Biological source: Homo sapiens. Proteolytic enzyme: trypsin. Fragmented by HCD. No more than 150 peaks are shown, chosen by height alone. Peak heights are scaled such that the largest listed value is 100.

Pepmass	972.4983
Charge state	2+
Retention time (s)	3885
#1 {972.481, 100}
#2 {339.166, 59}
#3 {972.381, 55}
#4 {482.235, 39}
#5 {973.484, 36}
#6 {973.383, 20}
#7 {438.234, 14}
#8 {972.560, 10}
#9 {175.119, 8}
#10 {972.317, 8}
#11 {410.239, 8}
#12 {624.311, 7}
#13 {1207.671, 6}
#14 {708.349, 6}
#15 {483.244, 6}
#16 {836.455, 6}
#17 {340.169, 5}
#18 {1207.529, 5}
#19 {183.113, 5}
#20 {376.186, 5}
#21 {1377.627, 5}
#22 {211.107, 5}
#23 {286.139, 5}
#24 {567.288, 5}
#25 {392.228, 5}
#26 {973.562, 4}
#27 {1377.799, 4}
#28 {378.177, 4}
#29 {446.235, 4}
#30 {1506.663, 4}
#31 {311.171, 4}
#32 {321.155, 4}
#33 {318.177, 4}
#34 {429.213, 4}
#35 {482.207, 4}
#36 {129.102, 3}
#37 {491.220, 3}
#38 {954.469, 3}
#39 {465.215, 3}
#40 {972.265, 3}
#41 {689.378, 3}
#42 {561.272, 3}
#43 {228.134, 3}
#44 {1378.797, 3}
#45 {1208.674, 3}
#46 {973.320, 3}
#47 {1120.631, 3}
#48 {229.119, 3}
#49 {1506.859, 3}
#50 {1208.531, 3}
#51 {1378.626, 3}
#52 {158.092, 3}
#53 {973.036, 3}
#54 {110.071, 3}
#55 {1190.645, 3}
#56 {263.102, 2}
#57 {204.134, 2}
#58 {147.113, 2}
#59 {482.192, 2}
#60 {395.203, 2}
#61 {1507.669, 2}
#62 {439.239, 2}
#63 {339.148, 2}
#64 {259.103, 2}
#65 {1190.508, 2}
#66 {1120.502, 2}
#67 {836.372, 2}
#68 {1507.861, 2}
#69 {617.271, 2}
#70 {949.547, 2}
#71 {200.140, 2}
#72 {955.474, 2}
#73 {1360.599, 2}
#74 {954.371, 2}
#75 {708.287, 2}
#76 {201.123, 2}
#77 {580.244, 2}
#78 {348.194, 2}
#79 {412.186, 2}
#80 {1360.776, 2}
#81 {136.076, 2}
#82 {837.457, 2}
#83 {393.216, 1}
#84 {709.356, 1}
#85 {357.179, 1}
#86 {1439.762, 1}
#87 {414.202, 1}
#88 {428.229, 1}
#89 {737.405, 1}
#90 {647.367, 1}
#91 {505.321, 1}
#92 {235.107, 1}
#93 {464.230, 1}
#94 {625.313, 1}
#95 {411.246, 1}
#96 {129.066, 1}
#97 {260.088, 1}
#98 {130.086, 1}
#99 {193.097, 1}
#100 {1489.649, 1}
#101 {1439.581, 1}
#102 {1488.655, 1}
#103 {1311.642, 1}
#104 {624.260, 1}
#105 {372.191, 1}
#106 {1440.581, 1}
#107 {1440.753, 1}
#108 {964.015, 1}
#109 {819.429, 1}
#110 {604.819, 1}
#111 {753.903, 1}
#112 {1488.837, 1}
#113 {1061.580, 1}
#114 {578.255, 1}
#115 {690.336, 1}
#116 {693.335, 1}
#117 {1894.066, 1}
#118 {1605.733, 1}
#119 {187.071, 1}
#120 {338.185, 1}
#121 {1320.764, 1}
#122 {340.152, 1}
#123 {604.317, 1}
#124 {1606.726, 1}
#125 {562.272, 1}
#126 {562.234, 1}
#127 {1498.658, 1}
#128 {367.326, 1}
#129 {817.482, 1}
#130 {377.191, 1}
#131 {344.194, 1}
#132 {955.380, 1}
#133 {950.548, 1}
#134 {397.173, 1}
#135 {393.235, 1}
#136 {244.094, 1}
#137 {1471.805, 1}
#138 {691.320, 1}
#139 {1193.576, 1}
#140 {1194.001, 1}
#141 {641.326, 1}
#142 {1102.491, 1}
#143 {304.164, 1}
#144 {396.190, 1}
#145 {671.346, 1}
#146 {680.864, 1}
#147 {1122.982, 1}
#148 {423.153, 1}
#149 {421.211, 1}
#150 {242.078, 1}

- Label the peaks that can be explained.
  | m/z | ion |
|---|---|
| 147.113 | y1 |
| 204.134 | y2 |
| 318.177 | y3 |
| 446.235 | y4 |
| 211.107 | b2 |
| 339.166 | b3 |
| 438.234 | b4 |
| 129.102 | y1-H2O |
| 130.086 | y1-NH3 |
| 429.213 | y4-NH3 |
| 193.097 | b2-H2O |
| 321.155 | b3-H2O |
| 421.211 | b4-NH3 |
| 183.113 | a2 |
| 311.171 | a3 |
| 410.239 | a4 |
| 259.103 | SGN internal |
| 286.139 | VEG internal |
| 357.179 | QVE internal |
| 340.169 | b3 M+1 |
| 411.246 | a4 M+1 |
| 439.239 | b4 M+1 |

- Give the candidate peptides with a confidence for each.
  (-17.03)-QVQVEGLSGNIKFDQNGK - very high

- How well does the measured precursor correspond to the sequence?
  Since the calculated m/z is 972.4947, the error works out to +3.7 ppm.

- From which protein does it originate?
  Glutamate receptor 2 (GRIA2, P42262), residues 350 to 367.

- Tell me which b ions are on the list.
  b2, b3 and b4.

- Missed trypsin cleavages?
  1, C-terminal to K12.